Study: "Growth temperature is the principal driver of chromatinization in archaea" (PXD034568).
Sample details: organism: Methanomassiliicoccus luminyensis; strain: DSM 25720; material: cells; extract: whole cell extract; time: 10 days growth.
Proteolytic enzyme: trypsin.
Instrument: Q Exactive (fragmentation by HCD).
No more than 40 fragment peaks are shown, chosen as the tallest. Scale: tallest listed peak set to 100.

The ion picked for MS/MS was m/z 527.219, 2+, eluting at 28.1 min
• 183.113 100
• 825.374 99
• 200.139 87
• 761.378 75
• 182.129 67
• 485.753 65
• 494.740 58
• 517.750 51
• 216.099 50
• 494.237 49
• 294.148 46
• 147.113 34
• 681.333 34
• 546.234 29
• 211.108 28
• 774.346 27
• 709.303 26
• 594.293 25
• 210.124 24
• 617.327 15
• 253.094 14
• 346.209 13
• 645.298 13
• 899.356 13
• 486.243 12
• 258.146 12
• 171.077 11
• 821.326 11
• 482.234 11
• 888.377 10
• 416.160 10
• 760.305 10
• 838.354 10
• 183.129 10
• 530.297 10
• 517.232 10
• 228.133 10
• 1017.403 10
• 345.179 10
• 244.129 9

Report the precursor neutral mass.
Result 1052.423 Da; calc: (m/z − 1.00728) × 2.

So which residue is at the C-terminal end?
K (lysine).

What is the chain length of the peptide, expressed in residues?
It has 8 residues.

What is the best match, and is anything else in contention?
TNEYHDM[Oxidation]K (confident)

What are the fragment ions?
216.10 (b2+) | 294.15 (y2+) | 147.11 (y1+) | 546.23 (y4+) | 774.35 (y6-CH4SO+) | 709.30 (y5+) | 645.30 (y5-CH4SO+) | 821.33 (y6-NH3+) | 482.23 (y4-CH4SO+) | 838.35 (y6+) | 345.18 (y3-CH4SO+)